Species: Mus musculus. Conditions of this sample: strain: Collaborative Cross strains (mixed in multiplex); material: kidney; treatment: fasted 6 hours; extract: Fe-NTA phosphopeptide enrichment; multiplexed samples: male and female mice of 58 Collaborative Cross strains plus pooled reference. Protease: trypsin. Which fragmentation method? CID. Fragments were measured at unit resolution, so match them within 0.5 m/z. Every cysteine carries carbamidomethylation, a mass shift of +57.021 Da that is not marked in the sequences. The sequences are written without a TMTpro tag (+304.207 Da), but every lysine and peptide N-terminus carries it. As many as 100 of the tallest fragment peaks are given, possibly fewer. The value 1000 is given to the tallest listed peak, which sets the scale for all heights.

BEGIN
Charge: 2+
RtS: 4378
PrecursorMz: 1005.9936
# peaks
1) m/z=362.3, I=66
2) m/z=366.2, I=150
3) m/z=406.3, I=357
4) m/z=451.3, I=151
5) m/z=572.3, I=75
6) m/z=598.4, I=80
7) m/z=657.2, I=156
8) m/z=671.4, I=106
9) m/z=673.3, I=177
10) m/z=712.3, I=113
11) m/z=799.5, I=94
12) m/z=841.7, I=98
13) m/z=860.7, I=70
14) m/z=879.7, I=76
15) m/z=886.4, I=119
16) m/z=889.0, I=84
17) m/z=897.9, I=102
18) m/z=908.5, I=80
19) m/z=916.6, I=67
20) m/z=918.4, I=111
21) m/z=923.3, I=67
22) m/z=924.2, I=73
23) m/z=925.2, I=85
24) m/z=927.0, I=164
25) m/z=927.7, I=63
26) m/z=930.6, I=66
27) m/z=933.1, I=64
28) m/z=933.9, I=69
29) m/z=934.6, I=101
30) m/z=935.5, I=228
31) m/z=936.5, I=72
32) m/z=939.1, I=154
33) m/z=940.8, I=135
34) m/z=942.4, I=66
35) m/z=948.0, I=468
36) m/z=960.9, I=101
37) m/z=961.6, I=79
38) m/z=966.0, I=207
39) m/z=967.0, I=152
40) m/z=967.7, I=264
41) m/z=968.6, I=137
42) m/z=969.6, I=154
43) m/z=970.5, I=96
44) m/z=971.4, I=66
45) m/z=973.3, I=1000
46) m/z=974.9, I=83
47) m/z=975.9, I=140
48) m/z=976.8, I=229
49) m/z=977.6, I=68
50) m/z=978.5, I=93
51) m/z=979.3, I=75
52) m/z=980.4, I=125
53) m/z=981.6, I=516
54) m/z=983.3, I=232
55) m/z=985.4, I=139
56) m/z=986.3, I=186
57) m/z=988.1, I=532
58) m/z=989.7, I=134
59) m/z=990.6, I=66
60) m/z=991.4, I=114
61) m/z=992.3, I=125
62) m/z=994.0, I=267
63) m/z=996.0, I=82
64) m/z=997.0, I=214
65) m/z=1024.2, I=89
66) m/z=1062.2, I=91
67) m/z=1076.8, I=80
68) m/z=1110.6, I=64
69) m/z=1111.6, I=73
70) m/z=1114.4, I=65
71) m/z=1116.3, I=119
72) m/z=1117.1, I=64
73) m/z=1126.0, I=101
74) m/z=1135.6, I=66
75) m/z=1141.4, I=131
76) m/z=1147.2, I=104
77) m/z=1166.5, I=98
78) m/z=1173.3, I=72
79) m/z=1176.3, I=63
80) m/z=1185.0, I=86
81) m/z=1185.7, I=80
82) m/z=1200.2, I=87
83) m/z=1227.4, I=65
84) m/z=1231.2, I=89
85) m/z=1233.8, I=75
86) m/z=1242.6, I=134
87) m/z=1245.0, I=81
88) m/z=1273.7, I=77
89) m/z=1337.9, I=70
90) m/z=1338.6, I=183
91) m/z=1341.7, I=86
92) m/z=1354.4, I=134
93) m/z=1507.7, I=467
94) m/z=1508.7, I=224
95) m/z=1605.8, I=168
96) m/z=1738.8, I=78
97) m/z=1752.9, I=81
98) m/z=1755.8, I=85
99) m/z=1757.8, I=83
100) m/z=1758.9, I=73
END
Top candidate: TPS[Phospho]VGWLSSPAMTHR, probability 0.98
Mods: phosphorylation on S3; Calculated monoisotopic mass: 2009.9719 Da; Share of listed intensity explained: 16%; Cleavages seen: 7 of 14; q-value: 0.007; Source protein: Anion exchange protein (Slc4a4, A0A668KM61); Protein positions: 269-283; Species: Mus musculus; Residues whose order the peaks leave open: P2-S3, W6-L7, P10-R15
Identified fragments:
b1: 406.3
b3-98: 572.3
y5-17: 598.4
b4-98 or y12^2: 671.4
y6: 712.3
y7: 799.5
y8: 886.4
parent-18^2: 997.0
y10: 1185.7
y11: 1242.6
y12: 1341.7
y14-98: 1507.7
y14: 1605.8
b14-98: 1738.8